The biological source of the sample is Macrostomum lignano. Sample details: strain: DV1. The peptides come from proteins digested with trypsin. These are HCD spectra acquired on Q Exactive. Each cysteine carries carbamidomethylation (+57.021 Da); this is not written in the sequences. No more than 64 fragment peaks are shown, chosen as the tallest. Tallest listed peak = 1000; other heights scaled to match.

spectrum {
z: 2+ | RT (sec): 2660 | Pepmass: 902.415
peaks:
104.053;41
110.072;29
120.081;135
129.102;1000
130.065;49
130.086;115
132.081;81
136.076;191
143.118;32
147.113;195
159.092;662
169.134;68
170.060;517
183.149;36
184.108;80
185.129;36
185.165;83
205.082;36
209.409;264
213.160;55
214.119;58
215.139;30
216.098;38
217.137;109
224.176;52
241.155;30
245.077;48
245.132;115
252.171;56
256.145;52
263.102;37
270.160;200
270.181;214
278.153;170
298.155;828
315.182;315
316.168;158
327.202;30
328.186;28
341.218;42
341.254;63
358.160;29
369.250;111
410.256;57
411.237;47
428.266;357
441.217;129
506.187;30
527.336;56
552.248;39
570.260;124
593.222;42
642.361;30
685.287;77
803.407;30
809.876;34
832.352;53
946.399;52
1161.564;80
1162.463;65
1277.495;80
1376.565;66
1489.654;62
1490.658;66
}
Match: WKLVDSENFDEYMK (0.99)
PTMs: none
Theoretical neutral mass: 1802.8185 Da
Explained intensity: 66%
Cleavages seen: 11 of 13
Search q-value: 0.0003
Neutral mass: 1802.815 Da
What each peak is: immonium M at 104.053, immonium F at 120.081, y1-18 at 129.102, y1-17 at 130.086, immonium Y at 136.076, y1 at 147.113, immonium W at 159.092, int. LV-28 at 185.165, int. LV at 213.160, int. DE at 245.077, int. FD at 263.102, y2 at 278.153, b2-17 at 298.155, b2 at 315.182, int. LVD at 328.186, int. KLV at 341.254, b3-18 at 410.256, b3-17 at 411.237, b3 at 428.266, y3 at 441.217, int. ENFD at 506.187, b4 at 527.336, y4-18 at 552.248, y4 at 570.260, b5 at 642.361, y5 at 685.287, y6 at 832.352, y7 at 946.399, y9 at 1162.463, y10 at 1277.495, y11 at 1376.565, y12 at 1489.654, y12 iso1 at 1490.658